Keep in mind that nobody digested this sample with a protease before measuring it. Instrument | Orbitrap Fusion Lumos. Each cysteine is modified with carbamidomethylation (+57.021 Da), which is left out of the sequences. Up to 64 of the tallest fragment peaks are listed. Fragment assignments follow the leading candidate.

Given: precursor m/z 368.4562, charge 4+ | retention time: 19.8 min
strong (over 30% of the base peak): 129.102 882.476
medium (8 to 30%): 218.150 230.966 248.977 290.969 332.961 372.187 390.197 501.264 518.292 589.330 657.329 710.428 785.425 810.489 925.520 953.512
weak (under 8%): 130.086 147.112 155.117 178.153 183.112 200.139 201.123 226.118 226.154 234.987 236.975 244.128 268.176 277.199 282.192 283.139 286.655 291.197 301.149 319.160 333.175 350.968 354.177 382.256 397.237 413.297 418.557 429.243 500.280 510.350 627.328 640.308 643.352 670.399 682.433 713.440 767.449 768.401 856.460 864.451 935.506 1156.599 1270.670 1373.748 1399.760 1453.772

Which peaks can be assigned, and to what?
218.150 [y2]; 333.175 [y3]; 390.197 [y4]; 518.292 [y5]; 589.330 [y6]; 1373.748 [y13]; 226.154 [b2]; 382.256 [b3]; 510.350 [b4]; 291.197 [b5^2]; 710.428 [b6]; 767.449 [b7]; 882.476 [b8]; 953.512 [b9]; 627.328 [b12^2]; 418.557 [b12^3]; 200.139 [y2-H2O]; 201.123 [y2-NH3]; 372.187 [y4-H2O]; 500.280 [y5-H2O]; 501.264 [y5-NH3]; 286.655 [y6-NH3^2]; 282.192 [b5-H2O^2]; 935.506 [b9-H2O]; 682.433 [a6]; 925.520 [a9]; 301.149 [internal KGD]; 413.297 [internal KRK]; 429.243 [internal KGDK]

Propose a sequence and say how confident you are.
{"PKRKAEGDAKGDKA": "firm, 99%"}

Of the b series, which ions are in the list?
b2, b3, b4, b5, b6, b7, b8, b9 and b12.

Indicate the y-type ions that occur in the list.
y2, y3, y4, y5, y6 and y13.

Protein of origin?
Non-histone chromosomal protein HMG-17 (HMGN2, P05204, Homo sapiens), residues 2 to 15.